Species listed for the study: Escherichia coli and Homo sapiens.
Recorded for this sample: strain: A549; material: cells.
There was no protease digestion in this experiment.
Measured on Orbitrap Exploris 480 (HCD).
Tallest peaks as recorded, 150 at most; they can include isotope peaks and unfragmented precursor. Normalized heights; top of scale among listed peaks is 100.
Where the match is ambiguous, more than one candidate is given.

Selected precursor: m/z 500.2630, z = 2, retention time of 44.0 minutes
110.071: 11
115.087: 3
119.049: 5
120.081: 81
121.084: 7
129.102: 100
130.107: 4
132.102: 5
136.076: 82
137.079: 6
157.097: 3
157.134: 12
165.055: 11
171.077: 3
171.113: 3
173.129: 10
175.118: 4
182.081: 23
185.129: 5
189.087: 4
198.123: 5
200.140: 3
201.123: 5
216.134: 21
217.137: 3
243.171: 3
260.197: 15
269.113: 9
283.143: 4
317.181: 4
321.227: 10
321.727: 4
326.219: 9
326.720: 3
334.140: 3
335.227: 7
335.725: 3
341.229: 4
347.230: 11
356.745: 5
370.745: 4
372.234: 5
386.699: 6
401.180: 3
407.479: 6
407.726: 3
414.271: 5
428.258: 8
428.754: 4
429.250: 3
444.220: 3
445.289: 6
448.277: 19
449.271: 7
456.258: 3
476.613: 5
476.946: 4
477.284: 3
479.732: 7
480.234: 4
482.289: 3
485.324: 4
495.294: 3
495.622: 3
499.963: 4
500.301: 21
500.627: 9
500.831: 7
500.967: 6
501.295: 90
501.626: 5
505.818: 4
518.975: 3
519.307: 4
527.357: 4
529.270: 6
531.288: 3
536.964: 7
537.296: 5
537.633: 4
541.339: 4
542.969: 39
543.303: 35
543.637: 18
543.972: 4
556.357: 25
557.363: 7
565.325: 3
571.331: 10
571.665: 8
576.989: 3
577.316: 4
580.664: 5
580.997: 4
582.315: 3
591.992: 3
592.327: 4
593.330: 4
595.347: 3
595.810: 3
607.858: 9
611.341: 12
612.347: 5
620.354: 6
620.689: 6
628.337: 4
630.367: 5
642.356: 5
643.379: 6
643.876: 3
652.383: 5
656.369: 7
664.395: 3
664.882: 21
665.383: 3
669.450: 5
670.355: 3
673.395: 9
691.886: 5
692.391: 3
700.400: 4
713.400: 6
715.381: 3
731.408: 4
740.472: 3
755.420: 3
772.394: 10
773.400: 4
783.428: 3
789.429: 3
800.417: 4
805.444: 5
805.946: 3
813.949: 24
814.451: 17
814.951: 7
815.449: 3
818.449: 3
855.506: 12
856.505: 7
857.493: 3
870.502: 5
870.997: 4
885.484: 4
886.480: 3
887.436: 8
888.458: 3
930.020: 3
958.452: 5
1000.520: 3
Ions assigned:
y1	182.081
y2	269.113
b2	200.140
b4	414.271
b5	527.357
b6	630.367
b7	731.408
b8	818.449
b7-H2O	713.400
imm Y	136.076
imm Y iso1	137.079
Rank 1: KATILCTSY (very likely)
Error: +0.8 ppm; Share of listed intensity explained: 12%; Cleavages seen: 6 of 8; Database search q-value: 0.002; From protein: Replication protein A 14 kDa subunit (RPA3, P35244); Residues: 76-84; Neutral mass: 998.511 Da; Order not fixed by the main ion series: K1-A2, T3-I4
Further peaks fit a co-eluting peptide: AIRSKIADGSVKREDIFYTSKL/5 at m/z 500.28, with y1 132.102, b2 185.129, y2 260.197, b3 341.229, y3 347.230, b4 428.258, y4 448.277, b5 556.357, y5 611.341, b8 855.506